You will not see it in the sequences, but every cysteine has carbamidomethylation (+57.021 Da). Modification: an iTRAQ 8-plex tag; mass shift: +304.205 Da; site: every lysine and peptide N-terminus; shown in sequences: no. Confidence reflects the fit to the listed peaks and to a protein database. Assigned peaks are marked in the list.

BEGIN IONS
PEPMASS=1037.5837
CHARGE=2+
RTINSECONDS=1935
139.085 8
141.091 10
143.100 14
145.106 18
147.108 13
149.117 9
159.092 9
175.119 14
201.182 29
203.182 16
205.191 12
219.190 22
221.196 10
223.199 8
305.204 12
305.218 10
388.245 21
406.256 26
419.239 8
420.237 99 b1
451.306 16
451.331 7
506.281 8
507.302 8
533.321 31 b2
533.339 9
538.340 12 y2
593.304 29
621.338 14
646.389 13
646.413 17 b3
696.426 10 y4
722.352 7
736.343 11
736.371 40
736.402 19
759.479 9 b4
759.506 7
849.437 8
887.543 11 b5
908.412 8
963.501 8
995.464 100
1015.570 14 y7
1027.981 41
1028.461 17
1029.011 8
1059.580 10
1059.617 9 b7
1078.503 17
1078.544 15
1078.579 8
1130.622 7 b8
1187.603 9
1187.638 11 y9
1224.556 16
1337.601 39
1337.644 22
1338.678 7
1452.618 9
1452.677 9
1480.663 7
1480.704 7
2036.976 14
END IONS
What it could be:
1. N[Deamidated]LILQGDATFSASK, probability 99%
Calculated mass: 2073.1567 Da; Precursor mass error: -1.9 ppm; Explained intensity: 22%; Precursor neutral mass: 2073.153 Da

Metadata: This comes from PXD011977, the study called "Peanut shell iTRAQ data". Origin (species): Arachis hypogaea. Sample details: run type: fraction series; material: shell; extract: high-pH reversed-phase peptide fraction; itraq channels: mixed treatment conditions. Enzymatic digestion was performed using trypsin. The mass spectrometer was TripleTOF 5600.